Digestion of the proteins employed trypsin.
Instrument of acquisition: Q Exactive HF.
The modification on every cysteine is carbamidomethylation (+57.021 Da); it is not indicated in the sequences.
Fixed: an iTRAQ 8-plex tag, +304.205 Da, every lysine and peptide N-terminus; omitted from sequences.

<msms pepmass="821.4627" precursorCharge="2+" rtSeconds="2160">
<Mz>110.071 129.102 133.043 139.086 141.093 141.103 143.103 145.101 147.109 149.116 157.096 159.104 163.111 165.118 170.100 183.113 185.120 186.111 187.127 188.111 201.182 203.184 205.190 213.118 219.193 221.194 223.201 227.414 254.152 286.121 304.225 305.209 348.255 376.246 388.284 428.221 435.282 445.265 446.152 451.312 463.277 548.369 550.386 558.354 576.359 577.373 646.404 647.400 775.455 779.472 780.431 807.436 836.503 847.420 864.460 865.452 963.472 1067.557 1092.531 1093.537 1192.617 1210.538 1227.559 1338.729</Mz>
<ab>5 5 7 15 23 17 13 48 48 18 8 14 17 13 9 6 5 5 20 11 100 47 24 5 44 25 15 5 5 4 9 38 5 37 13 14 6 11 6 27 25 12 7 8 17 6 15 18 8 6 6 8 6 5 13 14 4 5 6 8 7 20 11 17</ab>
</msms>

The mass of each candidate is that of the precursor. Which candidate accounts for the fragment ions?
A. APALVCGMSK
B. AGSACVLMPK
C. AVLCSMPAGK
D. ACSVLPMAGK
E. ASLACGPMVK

Choice E, ASLACGPMVK. Matched b and y ions per candidate: 2 for A, 3 for B, 2 for C, 2 for D and 9 for E.

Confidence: 99%
Assignments: 451.312 [y1+]; 550.386 [y2+]; 376.246 [b1+]; 463.277 [b2+]; 576.359 [b3+]; 647.400 [b4+]; 807.436 [b5+]; 864.460 [b6+]; 1092.531 [b8+]; 445.265 [b2-H2O+]; 558.354 [b3-H2O+]; 348.255 [a1+]; 435.282 [a2+]; 548.369 [a3+]; 133.043 [immonium C(cam)]; 305.209 [tag ion]; 1093.537 [b8+ 13C]